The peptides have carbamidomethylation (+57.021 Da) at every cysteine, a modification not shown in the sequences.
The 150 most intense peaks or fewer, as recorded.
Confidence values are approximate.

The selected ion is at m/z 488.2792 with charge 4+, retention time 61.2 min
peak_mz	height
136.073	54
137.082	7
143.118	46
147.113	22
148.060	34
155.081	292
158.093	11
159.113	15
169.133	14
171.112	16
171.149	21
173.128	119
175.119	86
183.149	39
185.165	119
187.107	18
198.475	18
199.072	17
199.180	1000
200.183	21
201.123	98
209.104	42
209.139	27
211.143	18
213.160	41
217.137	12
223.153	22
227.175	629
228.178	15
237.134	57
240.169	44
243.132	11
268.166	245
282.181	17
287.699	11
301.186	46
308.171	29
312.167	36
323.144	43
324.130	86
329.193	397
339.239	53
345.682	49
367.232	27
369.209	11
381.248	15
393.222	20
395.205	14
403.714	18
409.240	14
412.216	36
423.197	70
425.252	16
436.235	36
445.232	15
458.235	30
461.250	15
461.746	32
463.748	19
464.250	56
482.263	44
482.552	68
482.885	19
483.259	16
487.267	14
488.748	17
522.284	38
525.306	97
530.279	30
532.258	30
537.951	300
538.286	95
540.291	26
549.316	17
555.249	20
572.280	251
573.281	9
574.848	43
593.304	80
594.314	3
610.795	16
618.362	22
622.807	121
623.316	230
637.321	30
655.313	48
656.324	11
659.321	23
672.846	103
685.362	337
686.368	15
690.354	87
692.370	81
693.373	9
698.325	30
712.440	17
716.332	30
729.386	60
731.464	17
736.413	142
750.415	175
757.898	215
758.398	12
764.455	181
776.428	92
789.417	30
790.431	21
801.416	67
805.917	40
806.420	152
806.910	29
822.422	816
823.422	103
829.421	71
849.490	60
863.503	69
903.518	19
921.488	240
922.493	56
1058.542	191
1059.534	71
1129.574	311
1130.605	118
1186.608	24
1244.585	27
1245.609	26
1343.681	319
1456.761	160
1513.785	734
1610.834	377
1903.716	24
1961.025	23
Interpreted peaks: 175.119 is y1, 329.193 is y3, 458.235 is y4, 572.280 is y5, 685.362 is y6, 822.422 is y7, 921.488 is y8, 461.250 is y8 2+, 1058.542 is y9, 1129.574 is y10, 622.807 is y11 2+, 1343.681 is y12, 1456.761 is y13, 1513.785 is y14, 1610.834 is y15, 805.917 is y15 2+, 227.175 is b2, 158.093 is y1-NH3, 312.167 is y3-NH3, 555.249 is y5-NH3, 199.180 is a2, 143.118 is internal GL-CO, 155.081 is internal PG, 171.112 is internal GL, 183.149 is internal IP-CO, 185.165 is internal LV-CO, 209.104 is internal AH, 209.139 is internal HV-CO, 211.143 is internal IP, 213.160 is internal LV, 237.134 is internal HV, 268.166 is internal IPG, 308.171 is internal AHV, 324.130 is internal DAH, 367.232 is internal PGLV, 381.248 is internal IIPG, 423.197 is internal VDAH, 445.232 is internal AHVH, 482.263 is internal PGLVD, 200.183 is a2 isotope, 228.178 is b2 isotope, 573.281 is y5 isotope, 686.368 is y6 isotope, 823.422 is y7 isotope, 922.493 is y8 isotope
Hits: {"LIIPGLVDAHVHLNEPGR": "confident, 99%"}
Chemical formula: C88H144N26O24; Intensity explained: 63%; Backbone bonds with an ion: 15 of 17; Protein match: Amidohydrolase-related domain-containing protein (SMACR_08732, A0A8S9A374); Species: Sordaria macrospora; Order taken from the database: P16-G17

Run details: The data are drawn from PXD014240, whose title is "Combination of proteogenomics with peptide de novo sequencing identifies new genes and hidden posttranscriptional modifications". Sample source (organism): Sordaria macrospora. Sample conditions: strain: R19027 (wild type); genotype: wild type; genome: PRJNA391581; material: mycelium; time: 7 days; medium: BMM liquid medium; method: trypsin digestion, pH 8. Cleaved with trypsin.